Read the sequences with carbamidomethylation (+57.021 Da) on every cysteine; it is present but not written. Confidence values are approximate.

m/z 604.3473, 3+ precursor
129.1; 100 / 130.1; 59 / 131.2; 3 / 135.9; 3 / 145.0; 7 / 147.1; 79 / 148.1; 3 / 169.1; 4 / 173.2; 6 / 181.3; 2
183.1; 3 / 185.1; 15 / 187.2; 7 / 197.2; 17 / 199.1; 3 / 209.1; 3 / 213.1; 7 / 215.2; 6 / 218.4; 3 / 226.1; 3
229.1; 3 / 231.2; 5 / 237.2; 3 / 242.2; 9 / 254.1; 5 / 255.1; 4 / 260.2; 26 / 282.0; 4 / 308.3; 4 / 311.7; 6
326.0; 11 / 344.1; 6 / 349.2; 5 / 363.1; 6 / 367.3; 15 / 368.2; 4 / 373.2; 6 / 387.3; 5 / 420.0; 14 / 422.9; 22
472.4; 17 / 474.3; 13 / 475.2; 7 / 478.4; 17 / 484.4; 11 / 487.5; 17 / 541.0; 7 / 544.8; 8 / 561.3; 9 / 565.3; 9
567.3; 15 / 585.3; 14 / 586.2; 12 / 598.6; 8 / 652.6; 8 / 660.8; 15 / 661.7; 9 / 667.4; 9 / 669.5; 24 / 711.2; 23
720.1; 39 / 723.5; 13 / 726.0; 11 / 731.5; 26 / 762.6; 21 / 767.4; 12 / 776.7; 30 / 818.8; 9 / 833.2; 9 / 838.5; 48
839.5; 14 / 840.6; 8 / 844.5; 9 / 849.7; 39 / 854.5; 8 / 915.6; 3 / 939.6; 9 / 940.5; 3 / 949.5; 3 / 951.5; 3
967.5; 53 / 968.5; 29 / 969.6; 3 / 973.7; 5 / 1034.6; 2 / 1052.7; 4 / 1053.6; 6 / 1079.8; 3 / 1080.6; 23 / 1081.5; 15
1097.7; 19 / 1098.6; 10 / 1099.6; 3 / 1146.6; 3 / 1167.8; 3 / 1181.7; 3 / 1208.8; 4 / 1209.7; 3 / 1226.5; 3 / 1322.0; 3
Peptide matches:
1. LPRPTTGDELKETLLK | almost certain
PTMs: none | Chemical formula: C80H139N21O26 | Calculated monoisotopic mass: 1810.0200 Da | Error: +0.0 ppm | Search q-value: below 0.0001 | Protein match: Phosphoribosylformylglycinamidine synthase subunit PurL (purL, I7GEW9) | Observed mass: 1810.020 Da | Residues whose order the peaks leave open: P2-R3, P4-T5, T6-G7
Labelled peaks: 129.1: y1-H2O; 147.1: y1; 967.5: b9; 838.5: b8; 720.1: b13++; 849.7: y15++; 776.7: b14++; 968.5: b9 isotope; 731.5: y6; 260.2: y2; 669.5: b12++; 1080.6: b10; 422.9: y7++; 478.4: y8-H2O++; 487.5: y8++; 1081.5: b10 isotope; 367.3: b3; 585.3: y5-H2O; 839.5: b8 isotope; 420.0: b8++; 474.3: y4; 767.4: b14-H2O++; 484.4: b9++; 833.2: b15++; 242.2: y2-H2O; 844.5: y7; 565.3: b5; 544.8: y9++; 187.2: y3++; 541.0: b10++; 373.2: y3; 973.7: y8; 368.2: b3 isotope; 1208.8: b11; 1209.7: b11 isotope

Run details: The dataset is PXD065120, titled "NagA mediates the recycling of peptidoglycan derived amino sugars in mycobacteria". Derived from Mycolicibacterium smegmatis. Recorded for this sample: material: whole cells; medium: Middlebrook 7H9; time: mid-exponential phase (OD600 0.8); genotype: wild type. The proteins underwent trypsin digestion. Measurements were performed with Orbitrap Fusion as the instrument. Fragment m/z values are accurate only to about 0.5.